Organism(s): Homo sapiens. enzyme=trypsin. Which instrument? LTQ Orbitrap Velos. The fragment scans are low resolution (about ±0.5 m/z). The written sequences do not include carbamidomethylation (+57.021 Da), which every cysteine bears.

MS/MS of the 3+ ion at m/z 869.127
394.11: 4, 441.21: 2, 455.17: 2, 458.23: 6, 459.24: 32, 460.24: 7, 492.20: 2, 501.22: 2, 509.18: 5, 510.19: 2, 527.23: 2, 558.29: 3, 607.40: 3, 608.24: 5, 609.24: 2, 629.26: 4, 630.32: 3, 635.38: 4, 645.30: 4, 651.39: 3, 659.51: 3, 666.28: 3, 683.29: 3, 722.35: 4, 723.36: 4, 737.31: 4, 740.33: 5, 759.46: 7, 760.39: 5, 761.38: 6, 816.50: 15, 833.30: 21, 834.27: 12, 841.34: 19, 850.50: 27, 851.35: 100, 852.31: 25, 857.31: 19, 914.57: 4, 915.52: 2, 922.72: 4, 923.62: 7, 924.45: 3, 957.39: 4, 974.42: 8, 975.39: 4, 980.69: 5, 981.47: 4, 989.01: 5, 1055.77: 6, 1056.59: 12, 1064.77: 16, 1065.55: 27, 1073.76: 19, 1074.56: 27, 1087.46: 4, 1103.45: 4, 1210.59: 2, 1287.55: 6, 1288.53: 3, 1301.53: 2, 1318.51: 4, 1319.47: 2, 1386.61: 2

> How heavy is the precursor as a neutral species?
The value is 2604.359 Da, the product of (m/z − 1.00728) and 3.

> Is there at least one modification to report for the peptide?
Yes, it has a SILAC label on K7 and a SILAC label on K25.

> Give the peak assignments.
459.24 (y5+), 558.29 (y6+ +V), 645.30 (y7+ +S), 759.46 (y8+ +N), 974.42 (y10+ +NT), 1103.45 (y11+ +E), 1318.51 (y13+ +SQ), 989.01 (y19++), 501.22 (b5+), 629.26 (b6+ +Q), 761.38 (b7+ +K[Label:2H(4)]), 1087.46 (b10+ +PTQ), 816.50 (b15++), 1073.76 (b20++), 441.21 (y5-H2O+), 957.39 (y10-NH3+), 1301.53 (y13-NH3+), 841.34 (b8-NH3+), 460.24 (y5+ M+1), 975.39 (y10+ M+1), 1319.47 (y13+ M+1)

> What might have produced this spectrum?
SVSNLQK[Label:2H(4)]PTQSISQENTNSVPGGPK[Label:2H(4)]
Confidence: high, 99%

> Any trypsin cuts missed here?
No missed cleavages.

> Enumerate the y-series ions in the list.
y5, y6, y7, y8, y10, y11, y13 and y19.